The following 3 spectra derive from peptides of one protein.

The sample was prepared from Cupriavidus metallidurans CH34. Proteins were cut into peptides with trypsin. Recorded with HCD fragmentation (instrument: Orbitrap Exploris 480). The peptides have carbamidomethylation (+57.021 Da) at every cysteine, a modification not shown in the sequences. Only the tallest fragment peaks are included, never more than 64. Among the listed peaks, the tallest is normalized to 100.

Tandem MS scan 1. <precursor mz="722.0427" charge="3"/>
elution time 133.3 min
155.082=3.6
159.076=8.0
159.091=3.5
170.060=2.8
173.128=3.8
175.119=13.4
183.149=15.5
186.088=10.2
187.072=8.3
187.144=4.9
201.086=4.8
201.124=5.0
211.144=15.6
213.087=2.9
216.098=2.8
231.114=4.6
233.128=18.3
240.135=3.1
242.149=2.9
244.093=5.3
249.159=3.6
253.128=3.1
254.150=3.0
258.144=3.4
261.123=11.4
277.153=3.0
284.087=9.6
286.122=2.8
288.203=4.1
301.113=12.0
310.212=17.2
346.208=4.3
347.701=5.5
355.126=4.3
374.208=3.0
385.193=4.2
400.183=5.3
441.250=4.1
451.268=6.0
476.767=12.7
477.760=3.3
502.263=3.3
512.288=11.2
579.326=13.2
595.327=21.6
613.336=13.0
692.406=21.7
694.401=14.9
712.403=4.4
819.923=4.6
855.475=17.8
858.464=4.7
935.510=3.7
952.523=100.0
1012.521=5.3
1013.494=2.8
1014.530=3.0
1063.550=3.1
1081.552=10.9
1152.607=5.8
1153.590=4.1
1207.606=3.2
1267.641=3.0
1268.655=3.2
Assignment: PIVMATVGQDAEPYLQYLR - very high
Fragment annotation:
159.08 → internal-DA-28
173.13 → internal-TV-28
175.12 → y(1)
183.15 → a(2)
186.09 → internal-GQ
187.07 → internal-DA
201.09 → internal-AE
201.12 → internal-TV
211.14 → b(2)
216.10 → internal-QD-28
233.13 → internal-PY-28
240.14 → internal-TVG-18
242.15 → internal-LQ
244.09 → internal-QD
249.16 → internal-YL-28
258.14 → internal-TVG
261.12 → internal-PY
277.15 → internal-YL
288.20 → y(2)
301.11 → internal-GQD
310.21 → b(3)
374.21 → internal-PYL
400.18 → internal-VGQD
441.25 → b(4)
451.27 → y(3)
476.77 → y(7)^2
502.26 → internal-PYLQ
512.29 → b(5)
579.33 → y(4)
595.33 → b(6)-18
613.34 → b(6)
692.41 → y(5)
694.40 → b(7)-18
712.40 → b(7)
855.48 → y(6)
935.51 → y(7)-17
952.52 → y(7)
1012.52 → b(10)
1063.55 → y(8)-18
1081.55 → y(8)
1152.61 → y(9)
1267.64 → y(10)
1268.66 → y(10)+i

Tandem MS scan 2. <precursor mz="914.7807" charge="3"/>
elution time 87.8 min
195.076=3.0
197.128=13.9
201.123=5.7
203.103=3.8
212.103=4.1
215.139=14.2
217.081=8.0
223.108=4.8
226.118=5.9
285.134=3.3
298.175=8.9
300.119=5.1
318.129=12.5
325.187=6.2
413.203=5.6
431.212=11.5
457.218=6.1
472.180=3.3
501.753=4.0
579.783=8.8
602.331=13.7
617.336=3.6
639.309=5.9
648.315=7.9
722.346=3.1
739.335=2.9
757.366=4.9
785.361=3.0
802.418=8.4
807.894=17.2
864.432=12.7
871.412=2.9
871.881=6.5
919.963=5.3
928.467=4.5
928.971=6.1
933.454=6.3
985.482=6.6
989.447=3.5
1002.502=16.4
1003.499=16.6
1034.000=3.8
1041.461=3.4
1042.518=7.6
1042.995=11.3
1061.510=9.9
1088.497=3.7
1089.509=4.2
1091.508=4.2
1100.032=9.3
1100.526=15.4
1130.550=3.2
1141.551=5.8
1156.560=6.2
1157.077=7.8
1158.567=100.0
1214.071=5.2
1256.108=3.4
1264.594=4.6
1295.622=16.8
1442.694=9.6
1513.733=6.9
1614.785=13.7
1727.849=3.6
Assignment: ITTDLDNNQITAFHPGAMGQSQLNR - very high
Fragment annotation:
197.13 → b(2)-18
203.10 → internal-TT
215.14 → b(2)
217.08 → internal-TD
226.12 → internal-PGA
285.13 → internal-FH
298.18 → b(3)-18
300.12 → internal-TTD-18
318.13 → internal-TTD
413.20 → b(4)-18
431.21 → b(4)
457.22 → internal-TAFH
472.18 → internal-DNNQ
579.78 → y(11)^2
617.34 → y(5)
639.31 → y(12)-18^2
648.32 → y(12)^2
757.37 → y(14)^2
802.42 → y(7)
807.89 → y(15)^2
864.43 → y(16)^2
919.96 → y(17)-17^2
928.47 → y(17)^2
928.97 → y(17)^2+i
933.45 → y(8)
985.48 → y(18)^2
1034.00 → y(19)-17^2
1042.52 → y(19)^2
1061.51 → y(10)
1091.51 → y(20)-17^2
1100.03 → y(20)^2
1100.53 → y(20)^2+i
1141.55 → y(11)-17
1156.56 → y(21)^2
1158.57 → y(11)
1214.07 → y(22)^2
1264.59 → y(23)^2
1295.62 → y(12)
1442.69 → y(13)
1513.73 → y(14)
1614.79 → y(15)
1727.85 → y(16)

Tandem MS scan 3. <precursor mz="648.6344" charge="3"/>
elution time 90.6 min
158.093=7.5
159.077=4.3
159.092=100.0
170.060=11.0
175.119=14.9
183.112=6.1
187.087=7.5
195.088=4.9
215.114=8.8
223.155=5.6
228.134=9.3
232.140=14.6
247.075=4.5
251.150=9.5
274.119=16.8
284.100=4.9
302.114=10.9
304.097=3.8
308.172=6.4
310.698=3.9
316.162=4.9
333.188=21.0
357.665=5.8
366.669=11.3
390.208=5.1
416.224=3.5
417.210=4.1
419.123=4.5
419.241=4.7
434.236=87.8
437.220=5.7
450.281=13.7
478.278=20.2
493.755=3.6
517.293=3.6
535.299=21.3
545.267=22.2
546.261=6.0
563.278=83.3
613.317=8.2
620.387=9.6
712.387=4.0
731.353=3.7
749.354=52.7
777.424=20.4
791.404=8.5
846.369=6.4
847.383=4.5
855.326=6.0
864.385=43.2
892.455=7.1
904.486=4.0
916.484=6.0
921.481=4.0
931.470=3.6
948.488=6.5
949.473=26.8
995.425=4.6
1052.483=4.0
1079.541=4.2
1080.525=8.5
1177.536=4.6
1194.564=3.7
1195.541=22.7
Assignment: GGLLHGIEN(deam)GMDWETTGR - very high
Fragment annotation:
158.09 → y(1)-17
159.08 → internal-TG
159.09 → W immonium
175.12 → y(1)
195.09 → internal-HG
215.11 → y(2)-17
223.16 → internal-LH-28
228.13 → b(3)
232.14 → y(2)
247.08 → internal-MD
251.15 → internal-LH
274.12 → internal-DW-28
302.11 → internal-DW
304.10 → internal-N(deam)GM
308.17 → internal-LHG
316.16 → y(3)-17
333.19 → y(3)
366.67 → y(6)-17^2
416.22 → y(4)-18
417.21 → y(4)-17
419.12 → internal-N(deam)GMD
434.24 → y(4)
450.28 → a(5)
478.28 → b(5)
517.29 → b(6)-18
535.30 → b(6)
545.27 → y(5)-18
563.28 → y(5)
731.35 → y(6)-18
749.35 → y(6)
777.42 → b(8)
846.37 → y(7)-18
864.39 → y(7)
892.46 → b(9)
921.48 → a(10)
931.47 → b(10)-18
949.47 → b(10)
995.43 → y(8)
1177.54 → b(12)-18
1195.54 → b(12)

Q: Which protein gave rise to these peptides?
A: Carbohydrate kinase, PfkB family (Rmet_3069, Q1LIT5).

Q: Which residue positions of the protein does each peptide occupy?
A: PIVMATVGQDAEPYLQYLR (64-82), ITTDLDNNQITAFHPGAMGQSQLNR (104-128), GGLLHGIENGMDWETTGR (260-277).

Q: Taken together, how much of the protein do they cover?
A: 20%, that is 62 of 315 residues.